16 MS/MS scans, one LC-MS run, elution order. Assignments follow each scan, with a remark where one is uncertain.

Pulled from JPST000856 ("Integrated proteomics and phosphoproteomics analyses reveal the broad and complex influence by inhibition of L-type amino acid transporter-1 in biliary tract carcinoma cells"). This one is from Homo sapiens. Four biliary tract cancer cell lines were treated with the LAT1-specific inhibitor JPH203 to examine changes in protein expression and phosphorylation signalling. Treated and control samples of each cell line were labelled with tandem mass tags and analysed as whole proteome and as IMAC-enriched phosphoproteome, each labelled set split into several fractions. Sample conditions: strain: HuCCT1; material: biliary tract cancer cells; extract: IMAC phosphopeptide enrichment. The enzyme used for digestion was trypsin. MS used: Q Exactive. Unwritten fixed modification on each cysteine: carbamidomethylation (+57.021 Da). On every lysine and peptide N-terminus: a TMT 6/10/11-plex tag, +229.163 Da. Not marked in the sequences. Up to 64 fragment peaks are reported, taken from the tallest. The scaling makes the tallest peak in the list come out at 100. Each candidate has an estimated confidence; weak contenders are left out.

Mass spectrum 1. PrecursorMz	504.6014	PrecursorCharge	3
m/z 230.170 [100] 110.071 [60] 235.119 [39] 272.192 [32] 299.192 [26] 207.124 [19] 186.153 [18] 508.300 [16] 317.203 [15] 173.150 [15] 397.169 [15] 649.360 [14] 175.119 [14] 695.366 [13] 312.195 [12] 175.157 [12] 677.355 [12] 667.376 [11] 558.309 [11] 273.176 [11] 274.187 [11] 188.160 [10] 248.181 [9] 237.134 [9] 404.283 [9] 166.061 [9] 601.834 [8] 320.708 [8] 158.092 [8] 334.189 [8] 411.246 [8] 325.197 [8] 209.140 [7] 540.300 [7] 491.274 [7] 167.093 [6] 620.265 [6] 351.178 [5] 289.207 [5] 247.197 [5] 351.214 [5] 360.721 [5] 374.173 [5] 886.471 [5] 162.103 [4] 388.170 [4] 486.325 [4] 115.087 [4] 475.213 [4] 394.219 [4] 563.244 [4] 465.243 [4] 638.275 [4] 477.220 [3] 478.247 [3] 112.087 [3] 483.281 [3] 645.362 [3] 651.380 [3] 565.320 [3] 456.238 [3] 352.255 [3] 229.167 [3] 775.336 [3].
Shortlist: unassigned
Precursor neutral mass: 1510.782 Da

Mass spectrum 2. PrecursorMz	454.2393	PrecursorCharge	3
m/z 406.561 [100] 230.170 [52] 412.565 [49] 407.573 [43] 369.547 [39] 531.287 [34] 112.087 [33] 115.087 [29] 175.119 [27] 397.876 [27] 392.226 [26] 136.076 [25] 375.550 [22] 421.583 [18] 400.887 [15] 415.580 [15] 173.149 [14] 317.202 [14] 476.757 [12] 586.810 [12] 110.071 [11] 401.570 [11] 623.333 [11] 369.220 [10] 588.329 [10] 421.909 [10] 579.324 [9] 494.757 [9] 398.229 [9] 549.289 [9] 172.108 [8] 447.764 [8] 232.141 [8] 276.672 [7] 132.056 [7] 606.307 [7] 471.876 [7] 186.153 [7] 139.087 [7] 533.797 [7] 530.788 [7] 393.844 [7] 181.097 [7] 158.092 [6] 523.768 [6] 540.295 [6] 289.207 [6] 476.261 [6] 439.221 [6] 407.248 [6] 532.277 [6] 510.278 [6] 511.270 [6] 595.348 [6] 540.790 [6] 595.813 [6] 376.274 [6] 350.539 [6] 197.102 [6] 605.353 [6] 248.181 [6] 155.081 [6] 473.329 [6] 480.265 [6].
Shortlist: unidentified
Precursor neutral mass: 1359.696 Da

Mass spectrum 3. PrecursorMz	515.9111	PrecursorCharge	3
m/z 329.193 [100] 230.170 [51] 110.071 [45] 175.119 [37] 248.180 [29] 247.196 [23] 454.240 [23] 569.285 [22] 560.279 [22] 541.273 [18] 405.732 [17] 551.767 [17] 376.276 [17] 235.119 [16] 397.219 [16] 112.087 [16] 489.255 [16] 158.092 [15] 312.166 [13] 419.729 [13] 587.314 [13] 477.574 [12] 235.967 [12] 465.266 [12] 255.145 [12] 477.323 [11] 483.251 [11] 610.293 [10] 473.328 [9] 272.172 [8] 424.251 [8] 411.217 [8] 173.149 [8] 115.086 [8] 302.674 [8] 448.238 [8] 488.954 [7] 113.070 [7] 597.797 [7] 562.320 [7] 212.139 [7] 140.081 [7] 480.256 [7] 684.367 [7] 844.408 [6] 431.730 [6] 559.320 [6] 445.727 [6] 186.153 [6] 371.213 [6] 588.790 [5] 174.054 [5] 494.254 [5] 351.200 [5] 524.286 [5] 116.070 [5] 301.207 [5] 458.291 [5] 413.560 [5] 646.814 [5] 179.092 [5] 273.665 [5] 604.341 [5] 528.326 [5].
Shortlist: unassigned
Precursor neutral mass: 1544.711 Da

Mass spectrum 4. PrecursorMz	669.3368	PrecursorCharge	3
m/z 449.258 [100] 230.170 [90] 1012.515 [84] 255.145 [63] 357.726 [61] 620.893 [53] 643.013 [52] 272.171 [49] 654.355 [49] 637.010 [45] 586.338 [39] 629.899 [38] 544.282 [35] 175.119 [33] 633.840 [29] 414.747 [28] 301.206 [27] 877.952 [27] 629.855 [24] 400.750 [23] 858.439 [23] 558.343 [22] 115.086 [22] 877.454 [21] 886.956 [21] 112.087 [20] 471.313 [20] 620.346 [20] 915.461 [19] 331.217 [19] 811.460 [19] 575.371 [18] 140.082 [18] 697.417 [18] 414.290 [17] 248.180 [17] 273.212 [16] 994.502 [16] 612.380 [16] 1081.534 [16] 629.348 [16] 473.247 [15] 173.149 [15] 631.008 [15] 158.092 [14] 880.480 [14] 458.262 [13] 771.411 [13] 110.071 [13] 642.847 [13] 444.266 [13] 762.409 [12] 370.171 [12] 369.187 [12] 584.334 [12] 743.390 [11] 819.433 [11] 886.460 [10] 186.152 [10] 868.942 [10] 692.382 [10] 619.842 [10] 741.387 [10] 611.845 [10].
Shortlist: unassigned
Precursor neutral mass: 2004.989 Da

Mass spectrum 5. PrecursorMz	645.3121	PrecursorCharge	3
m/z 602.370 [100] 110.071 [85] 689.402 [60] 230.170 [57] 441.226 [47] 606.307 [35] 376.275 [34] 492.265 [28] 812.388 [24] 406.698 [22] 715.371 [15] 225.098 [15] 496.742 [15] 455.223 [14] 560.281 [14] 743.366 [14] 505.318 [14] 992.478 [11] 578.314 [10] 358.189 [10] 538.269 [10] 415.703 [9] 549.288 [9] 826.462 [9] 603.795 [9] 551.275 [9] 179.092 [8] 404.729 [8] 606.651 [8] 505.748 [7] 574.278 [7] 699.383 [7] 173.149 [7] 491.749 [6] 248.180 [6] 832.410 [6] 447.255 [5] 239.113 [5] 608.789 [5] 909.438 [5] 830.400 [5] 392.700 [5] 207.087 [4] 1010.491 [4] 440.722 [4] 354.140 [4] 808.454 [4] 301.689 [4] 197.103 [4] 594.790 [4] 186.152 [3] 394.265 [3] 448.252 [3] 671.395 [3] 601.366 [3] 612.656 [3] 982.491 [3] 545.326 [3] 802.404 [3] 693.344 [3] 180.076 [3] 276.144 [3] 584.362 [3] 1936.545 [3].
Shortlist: no peptide assigned
Precursor neutral mass: 1932.914 Da

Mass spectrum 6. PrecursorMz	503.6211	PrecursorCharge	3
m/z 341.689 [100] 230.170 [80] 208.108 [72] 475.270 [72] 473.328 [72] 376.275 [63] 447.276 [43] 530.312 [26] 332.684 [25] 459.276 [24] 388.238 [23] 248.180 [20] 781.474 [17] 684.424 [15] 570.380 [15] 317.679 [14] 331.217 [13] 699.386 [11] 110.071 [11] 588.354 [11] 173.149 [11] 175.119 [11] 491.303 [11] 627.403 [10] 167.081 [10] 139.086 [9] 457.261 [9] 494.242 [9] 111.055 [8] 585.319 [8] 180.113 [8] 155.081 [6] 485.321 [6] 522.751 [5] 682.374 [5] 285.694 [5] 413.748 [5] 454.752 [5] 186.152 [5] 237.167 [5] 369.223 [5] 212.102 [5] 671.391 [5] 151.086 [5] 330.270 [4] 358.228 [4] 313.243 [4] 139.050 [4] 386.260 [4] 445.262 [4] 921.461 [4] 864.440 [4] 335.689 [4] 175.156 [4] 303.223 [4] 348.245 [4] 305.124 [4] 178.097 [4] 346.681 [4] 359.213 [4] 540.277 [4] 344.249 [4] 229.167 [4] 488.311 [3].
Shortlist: unidentified
Precursor neutral mass: 1507.841 Da

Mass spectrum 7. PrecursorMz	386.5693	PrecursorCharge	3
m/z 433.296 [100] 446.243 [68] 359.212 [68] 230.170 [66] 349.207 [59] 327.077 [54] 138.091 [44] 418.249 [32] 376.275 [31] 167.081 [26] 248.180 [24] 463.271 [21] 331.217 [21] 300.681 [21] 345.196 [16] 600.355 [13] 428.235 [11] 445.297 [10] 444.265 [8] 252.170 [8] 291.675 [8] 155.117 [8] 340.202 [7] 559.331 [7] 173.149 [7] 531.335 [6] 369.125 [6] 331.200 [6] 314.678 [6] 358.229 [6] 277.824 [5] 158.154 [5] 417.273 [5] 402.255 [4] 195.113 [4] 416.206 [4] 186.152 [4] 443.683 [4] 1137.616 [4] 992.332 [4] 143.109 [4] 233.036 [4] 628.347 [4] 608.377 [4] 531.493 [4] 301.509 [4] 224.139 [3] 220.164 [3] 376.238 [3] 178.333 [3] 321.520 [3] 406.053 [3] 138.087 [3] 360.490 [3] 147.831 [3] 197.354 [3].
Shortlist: unidentified
Precursor neutral mass: 1156.686 Da

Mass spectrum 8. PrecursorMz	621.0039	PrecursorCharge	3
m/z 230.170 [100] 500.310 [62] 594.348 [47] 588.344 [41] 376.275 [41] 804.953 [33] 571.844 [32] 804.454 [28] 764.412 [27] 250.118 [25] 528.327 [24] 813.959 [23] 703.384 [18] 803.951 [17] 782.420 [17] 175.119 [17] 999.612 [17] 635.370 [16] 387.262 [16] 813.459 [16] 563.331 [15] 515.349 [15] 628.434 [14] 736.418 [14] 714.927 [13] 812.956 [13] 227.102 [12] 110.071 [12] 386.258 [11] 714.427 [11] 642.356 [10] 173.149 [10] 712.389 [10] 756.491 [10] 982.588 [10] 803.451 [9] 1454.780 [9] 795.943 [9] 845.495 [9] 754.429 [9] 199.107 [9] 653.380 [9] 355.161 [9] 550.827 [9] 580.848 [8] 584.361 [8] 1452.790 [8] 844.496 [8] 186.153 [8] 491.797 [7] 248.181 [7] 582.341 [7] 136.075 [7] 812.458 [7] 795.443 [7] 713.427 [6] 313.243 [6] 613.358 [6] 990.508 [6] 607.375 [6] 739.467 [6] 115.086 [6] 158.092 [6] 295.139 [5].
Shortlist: no confident match
Precursor neutral mass: 1859.990 Da

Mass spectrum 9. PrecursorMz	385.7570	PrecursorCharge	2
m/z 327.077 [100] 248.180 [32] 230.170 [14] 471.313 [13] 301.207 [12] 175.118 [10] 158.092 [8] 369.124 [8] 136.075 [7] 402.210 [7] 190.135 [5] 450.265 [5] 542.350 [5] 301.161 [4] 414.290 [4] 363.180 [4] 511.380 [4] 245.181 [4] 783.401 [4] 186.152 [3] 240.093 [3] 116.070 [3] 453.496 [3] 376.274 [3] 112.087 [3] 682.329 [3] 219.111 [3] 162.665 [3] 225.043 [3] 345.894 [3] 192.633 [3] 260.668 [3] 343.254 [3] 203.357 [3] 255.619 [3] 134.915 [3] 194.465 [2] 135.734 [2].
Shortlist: no reliable match
Precursor neutral mass: 769.499 Da

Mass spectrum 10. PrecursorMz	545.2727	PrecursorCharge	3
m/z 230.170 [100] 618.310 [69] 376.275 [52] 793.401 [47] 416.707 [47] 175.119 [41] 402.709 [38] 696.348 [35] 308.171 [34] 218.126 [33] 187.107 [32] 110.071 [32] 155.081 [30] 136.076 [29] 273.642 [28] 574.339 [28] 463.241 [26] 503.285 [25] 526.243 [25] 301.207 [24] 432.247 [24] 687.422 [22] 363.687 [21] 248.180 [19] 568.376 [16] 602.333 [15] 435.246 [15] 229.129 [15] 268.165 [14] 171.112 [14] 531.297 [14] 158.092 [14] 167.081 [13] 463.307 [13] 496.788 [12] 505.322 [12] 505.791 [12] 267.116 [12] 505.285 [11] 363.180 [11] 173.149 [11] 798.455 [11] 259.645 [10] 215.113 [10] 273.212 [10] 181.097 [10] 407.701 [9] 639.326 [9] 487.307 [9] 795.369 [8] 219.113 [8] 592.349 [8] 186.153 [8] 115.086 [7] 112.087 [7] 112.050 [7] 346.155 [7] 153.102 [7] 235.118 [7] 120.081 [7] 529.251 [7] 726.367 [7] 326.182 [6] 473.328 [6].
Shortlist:
  GDPGPMGLPGYMGR | 45%
  GDPGPMGPLGYMGR | 10%
  another sequence or form | 45%
Two adjacent residues could be the other way round.
Precursor neutral mass: 1632.796 Da
Annotation for the leading candidate: y(1) (175.119), y(3) (363.180), y(4) (526.243), y(7) (793.401), y(1)-NH3 (158.092), y(2)-NH3 (215.113), y(3)-NH3 (346.155), Imm-R-NH3 (112.087), Imm-Y (136.076), intact tag (230.170)

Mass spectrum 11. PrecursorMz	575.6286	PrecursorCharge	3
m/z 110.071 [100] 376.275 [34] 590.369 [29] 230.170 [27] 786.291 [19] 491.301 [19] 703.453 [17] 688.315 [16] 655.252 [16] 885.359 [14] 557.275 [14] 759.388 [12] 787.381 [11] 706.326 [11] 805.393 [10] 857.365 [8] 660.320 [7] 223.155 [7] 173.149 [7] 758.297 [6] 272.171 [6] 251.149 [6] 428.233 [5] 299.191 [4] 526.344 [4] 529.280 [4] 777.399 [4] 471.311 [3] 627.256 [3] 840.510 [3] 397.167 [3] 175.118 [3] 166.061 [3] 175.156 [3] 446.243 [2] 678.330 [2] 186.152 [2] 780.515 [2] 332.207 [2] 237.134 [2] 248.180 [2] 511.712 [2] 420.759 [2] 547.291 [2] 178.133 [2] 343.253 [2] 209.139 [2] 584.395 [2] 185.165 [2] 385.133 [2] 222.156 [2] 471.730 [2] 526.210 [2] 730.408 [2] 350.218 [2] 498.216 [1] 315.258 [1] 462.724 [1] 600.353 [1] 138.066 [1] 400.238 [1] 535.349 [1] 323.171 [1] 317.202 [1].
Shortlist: none found
Precursor neutral mass: 1723.864 Da

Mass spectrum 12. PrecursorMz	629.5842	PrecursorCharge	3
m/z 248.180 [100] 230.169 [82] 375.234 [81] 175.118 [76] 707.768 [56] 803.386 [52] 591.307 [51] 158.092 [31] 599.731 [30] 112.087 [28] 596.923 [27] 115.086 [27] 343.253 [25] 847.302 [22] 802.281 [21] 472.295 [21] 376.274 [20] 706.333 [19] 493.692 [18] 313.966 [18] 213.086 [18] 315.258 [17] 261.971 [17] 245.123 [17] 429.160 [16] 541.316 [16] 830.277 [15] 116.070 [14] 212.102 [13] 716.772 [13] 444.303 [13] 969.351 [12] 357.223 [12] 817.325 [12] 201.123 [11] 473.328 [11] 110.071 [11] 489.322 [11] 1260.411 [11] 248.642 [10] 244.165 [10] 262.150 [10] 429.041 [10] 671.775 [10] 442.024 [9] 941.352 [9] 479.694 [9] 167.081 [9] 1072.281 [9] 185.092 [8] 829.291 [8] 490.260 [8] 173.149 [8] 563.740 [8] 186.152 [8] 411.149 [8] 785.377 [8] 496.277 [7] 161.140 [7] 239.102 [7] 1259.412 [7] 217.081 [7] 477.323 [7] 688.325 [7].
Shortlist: no confident match
Precursor neutral mass: 1885.731 Da

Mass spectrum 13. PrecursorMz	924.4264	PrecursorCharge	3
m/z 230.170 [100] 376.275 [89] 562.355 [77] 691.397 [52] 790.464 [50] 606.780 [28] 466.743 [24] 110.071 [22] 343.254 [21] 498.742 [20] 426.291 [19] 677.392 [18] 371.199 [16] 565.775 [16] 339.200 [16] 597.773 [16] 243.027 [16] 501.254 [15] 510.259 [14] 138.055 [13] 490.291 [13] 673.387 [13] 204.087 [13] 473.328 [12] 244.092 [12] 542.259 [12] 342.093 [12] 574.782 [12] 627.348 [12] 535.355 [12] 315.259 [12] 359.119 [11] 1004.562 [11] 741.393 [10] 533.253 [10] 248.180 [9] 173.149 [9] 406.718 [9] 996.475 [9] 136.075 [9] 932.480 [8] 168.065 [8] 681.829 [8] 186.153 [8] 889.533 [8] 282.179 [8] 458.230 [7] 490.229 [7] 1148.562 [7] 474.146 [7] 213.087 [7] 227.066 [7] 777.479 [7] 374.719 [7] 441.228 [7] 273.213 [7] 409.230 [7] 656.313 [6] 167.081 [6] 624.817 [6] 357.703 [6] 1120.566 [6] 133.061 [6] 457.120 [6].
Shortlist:
  LM(ox)HNAS(ph)DSEVDQDDVVEWK | 98%
Bonds covered: 11 of 18
Precursor neutral mass: 2770.257 Da
Residues the ladder does not order: S6-D13
Annotation: y(1) (376.275), y(2) (562.355), y(3) (691.397), y(4) (790.464), y(5) (889.533), y(6) (1004.562), b(1) (343.254), b(2) (490.291), b(3) (627.348), b(4) (741.393), b(4)^2 (371.199), b(5)^2 (406.718), y(3)-H2O (673.387), b(2)-CH4SO (426.291), b(4)-CH4SO (677.392), b(6)-H3PO4^2 (441.228), b(7)-H3PO4 (996.475), b(7)-H3PO4^2 (498.742), b(8)-H3PO4^2 (542.259), b(9)-H3PO4^2 (606.780), b(10)-H3PO4^2 (656.313), a(1) (315.259), int(DQ) (244.092), int(DQD) (359.119), int(DQDD) (474.146), Imm-H (110.071), intact tag (230.170)

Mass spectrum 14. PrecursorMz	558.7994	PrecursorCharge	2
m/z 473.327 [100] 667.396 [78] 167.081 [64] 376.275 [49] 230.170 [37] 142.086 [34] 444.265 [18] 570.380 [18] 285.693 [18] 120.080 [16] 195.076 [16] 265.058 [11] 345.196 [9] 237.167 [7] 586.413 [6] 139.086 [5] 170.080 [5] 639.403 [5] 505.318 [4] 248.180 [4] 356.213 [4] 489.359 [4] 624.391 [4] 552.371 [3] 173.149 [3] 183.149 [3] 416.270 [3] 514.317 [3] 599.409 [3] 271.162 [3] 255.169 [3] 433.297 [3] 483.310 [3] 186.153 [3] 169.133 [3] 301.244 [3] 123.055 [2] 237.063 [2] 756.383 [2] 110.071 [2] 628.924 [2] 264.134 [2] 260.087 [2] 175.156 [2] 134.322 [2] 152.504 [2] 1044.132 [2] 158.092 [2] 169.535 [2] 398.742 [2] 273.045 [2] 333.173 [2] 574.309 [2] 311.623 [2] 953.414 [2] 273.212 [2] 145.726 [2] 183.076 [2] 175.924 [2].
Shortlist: unknown
Precursor neutral mass: 1115.584 Da

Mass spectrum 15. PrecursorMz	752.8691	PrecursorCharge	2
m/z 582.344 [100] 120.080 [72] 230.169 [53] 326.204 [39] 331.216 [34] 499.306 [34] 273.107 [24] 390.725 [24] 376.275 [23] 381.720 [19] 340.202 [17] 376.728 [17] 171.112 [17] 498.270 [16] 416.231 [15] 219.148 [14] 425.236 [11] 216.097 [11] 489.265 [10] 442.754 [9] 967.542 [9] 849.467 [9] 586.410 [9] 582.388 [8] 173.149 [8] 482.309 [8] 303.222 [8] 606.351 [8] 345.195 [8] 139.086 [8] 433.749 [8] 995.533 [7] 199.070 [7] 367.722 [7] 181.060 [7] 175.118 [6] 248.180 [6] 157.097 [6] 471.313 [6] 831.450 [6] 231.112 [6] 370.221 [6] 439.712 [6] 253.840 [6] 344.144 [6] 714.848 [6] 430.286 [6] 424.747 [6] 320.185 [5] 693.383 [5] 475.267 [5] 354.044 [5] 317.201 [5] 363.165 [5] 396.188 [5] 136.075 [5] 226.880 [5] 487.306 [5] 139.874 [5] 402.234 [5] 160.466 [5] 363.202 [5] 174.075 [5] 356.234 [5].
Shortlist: unidentified
Precursor neutral mass: 1503.724 Da

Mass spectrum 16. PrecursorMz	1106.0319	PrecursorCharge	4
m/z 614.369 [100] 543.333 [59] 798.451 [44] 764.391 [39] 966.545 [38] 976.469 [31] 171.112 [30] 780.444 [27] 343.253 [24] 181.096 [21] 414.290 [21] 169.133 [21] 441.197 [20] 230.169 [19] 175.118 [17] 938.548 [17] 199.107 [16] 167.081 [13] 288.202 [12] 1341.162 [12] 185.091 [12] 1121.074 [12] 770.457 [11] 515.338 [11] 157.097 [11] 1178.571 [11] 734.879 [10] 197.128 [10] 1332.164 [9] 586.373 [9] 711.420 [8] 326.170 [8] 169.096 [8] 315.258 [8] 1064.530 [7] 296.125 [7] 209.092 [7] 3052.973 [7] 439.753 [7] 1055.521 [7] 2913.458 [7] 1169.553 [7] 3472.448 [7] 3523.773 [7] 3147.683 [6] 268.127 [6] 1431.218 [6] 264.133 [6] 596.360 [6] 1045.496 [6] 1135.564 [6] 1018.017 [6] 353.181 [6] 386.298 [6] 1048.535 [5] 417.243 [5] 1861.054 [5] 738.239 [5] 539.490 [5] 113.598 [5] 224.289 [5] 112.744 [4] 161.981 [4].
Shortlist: unidentified
Precursor neutral mass: 4420.098 Da